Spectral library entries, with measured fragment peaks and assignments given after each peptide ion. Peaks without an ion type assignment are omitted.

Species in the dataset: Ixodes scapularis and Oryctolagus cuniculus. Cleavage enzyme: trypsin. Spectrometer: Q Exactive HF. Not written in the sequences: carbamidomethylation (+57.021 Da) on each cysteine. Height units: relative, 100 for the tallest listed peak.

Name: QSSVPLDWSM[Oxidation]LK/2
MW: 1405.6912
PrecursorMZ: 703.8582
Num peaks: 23
101.07 21 a1
129.10 54 y1-H2O
130.09 19 y1-NH3
147.11 26 y1
159.09 12 imm. W
188.10 18 a2
198.09 32 b2-H2O
199.07 21 b2-NH3
216.10 63 b2
285.12 57 b3-H2O
303.13 22 b3
326.17 23 int(PLD)
384.19 61 b4-H2O
494.27 19 y4
503.26 31 y8++
616.35 21 y5-CH4SO
680.35 29 y5
694.85 24 prec-H2O++
709.35 12 b7-H2O
731.38 13 y6-CH4SO
795.38 31 y6
941.52 81 y8-CH4SO
1005.51 100 y8
Conf.: 0.99

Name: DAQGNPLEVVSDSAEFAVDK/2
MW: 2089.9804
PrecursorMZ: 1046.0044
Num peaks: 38
159.08 21 a2
169.06 13 b2-H2O
183.15 22 int(PL-CO)
186.09 17 int(QG)
187.07 21 b2
211.15 19 int(PL)
262.14 28 y2
300.13 20 int(QGN)
315.13 19 b3
340.19 45 int(PLE)
354.14 9 b4-H2O
361.21 19 y3
372.15 15 b4
432.25 33 y4
439.26 30 int(PLEV)
469.17 27 b5-NH3
486.20 22 b5
538.33 13 int(PLEVV)
566.22 12 b6-NH3
579.32 35 y5
679.31 19 b7-NH3
696.34 11 b7
779.39 11 y7
825.38 19 b8
866.43 33 y8
906.43 12 b9-H2O
907.42 18 b9-NH3
924.45 18 b9
981.46 24 y9
1005.51 13 b10-H2O
1023.52 10 b10
1068.49 100 y10
1167.56 97 y11
1266.63 76 y12
1377.67 9 y13-H2O
1395.67 43 y13
1508.77 11 y14
1605.82 91 y15
Conf.: 0.99

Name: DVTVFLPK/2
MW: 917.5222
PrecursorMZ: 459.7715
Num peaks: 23
70.07 9 imm. P
72.08 20 imm. V
74.06 4 imm. T
84.08 14 imm. K-NH3
86.10 26 imm. L/I
88.04 2 a1
120.08 27 imm. F
129.10 16 y1-H2O
130.09 10 y1-NH3
147.11 11 y1
173.13 9 int(VT-CO)
183.11 1 int(VT-H2O)
187.11 100 a2
201.12 6 int(VT)
215.10 18 b2
226.16 3 y2-H2O
244.17 20 y2
298.14 4 b3-H2O
316.15 1 b3
348.19 5 int(TVF)
504.33 5 y4
603.39 1 y5
704.44 4 y6
Conf.: 0.99

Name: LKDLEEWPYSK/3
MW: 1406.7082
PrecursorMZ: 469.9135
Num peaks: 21
102.06 12 imm. E
129.10 40 y1-H2O
130.09 5 y1-NH3
136.08 12 imm. Y
147.11 11 y1
159.09 100 imm. W
216.14 10 y2-H2O
234.15 35 y2
242.19 4 b2
247.64 31 y4++
332.17 4 y5-NH3++
348.16 9 int(PYS)
357.22 4 b3
358.16 4 int(DLE)
397.21 16 y3
476.25 7 y4-H2O
487.21 4 int(DLEE)
494.26 80 y4
599.34 3 b5
680.34 8 y5
728.39 10 b6
Conf.: 0.99

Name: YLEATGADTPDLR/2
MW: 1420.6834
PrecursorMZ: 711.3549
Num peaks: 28
102.06 4 imm. E
136.08 77 imm. Y
155.08 6 int(AT-H2O)
159.08 3 int(TG)
173.09 11 int(AT)
175.12 16 y1
183.08 4 int(EA-H2O)
201.09 9 int(EA)
215.14 4 int(LE-CO)
243.14 11 int(LE)
249.16 100 a2
277.16 41 b2
284.13 6 int(EAT-H2O)
288.20 54 y2
302.14 3 int(EAT)
314.17 7 int(LEA)
406.20 15 b3
477.24 5 b4
500.29 15 y4
601.34 32 y5
716.36 17 y6
787.40 9 y7
844.42 34 y8
945.47 25 y9
998.50 4 y10-H2O
1016.51 14 y10
1127.54 5 y11-H2O
1145.55 12 y11
Conf.: 0.99